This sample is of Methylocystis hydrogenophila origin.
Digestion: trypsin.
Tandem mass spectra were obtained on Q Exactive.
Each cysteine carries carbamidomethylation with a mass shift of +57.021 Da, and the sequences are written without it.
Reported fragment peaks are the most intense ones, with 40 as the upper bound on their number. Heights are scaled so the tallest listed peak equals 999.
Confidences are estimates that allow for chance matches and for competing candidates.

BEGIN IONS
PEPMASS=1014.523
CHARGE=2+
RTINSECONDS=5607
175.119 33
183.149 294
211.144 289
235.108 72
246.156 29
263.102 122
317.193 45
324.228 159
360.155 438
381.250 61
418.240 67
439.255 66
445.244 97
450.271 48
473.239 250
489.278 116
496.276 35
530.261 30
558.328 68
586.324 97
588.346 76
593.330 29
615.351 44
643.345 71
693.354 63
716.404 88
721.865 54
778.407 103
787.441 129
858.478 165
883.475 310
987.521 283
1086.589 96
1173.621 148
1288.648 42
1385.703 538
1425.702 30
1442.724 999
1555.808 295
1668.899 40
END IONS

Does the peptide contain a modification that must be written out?
None.

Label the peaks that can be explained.
175.119: y1 +R
246.156: y2 +A
317.193: y3 +A
418.240: y4 +T
489.278: y5 +A
588.346: y6 +V
716.404: y7 +Q
787.441: y8 +A
858.478: y9 +A
987.521: y10 +E
1086.589: y11 +V
1173.621: y12 +S
1288.648: y13 +D
1385.703: y14 +P
693.354: y14 2+
1442.724: y15 +G
721.865: y15 2+
1555.808: y16 +L
778.407: y16 2+
1668.899: y17 +I
883.475: y18 2+ +P
263.102: b2 +DF
360.155: b3 +P
473.239: b4 +I
586.324: b5 +L
643.345: b6 +G
1425.702: y15-NH3
235.108: a2
445.244: a4
558.328: a5
615.351: a6
183.149: int PI-CO
211.144: int PI
324.228: int PIL
381.250: int PILG
593.330: int PILGPD

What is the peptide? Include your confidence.
DFPILGPDSVEAAQVATAAR - 99%

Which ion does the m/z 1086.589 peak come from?
m/z 1086.589 is y11: the last 11 residues (VEAAQVATAAR), charge 1+.

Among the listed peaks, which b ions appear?
b2, b3, b4, b5 and b6.

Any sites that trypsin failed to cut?
Count: 0.